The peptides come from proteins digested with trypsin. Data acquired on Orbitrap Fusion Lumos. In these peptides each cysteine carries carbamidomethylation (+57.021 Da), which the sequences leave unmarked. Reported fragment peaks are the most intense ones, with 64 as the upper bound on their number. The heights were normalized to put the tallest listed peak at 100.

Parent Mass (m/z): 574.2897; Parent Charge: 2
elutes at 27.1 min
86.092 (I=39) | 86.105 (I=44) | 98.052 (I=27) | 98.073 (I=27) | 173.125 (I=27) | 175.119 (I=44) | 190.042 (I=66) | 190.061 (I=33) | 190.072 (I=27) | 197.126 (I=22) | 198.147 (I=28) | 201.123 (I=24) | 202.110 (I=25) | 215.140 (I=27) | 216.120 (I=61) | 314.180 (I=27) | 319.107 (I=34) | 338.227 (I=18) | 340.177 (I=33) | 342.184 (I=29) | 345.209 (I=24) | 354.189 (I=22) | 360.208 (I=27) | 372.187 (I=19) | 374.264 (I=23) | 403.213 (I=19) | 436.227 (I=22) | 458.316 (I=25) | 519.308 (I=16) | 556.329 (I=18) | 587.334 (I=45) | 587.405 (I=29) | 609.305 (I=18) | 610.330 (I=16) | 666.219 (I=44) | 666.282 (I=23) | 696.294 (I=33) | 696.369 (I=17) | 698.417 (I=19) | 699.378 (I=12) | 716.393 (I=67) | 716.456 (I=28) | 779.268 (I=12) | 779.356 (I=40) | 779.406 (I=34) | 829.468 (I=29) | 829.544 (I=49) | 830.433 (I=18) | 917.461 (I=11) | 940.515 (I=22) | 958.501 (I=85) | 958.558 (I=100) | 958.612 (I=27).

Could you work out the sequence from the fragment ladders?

The neutral mass of the precursor (m/z 574.2897, 2+) is 1146.565 Da.

y ladder (C-terminus first), start = water + proton (19.018):
y1 175.119: +156.101 = R
y(n) 458.316: +283.197 = an open gap
y(n) 716.393: +258.077 = perhaps E + E
y(n) 829.468: +113.075 = L/I
y(n) 958.501: +129.033 = E
Delta mass, final y ion to intact peptide (MH+): 189.07 = M(+15.99) with the terminal +42.01

Reading, N- to C-terminus: [Acetyl]-M[Oxidation]EL[258.077][283.197]R (unresolved stretches are given as masses). Read L as L or I.

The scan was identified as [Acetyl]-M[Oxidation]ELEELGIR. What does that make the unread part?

EE accounts for the 258.077 gap (calc. 258.085).
LGI accounts for the 283.197 gap (calc. 283.190).
Its calculated mass is 1146.559 Da, and the precursor gives 1146.565.

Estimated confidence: very high, 99%
Assigned peaks: 175.119 y1+, 319.107 b2+, 458.316 y4+, 587.334 y5+, 699.378 y6-NH3+, 716.393 y6+, 829.468 y7+, 940.515 y8-H2O+, 958.501 y8+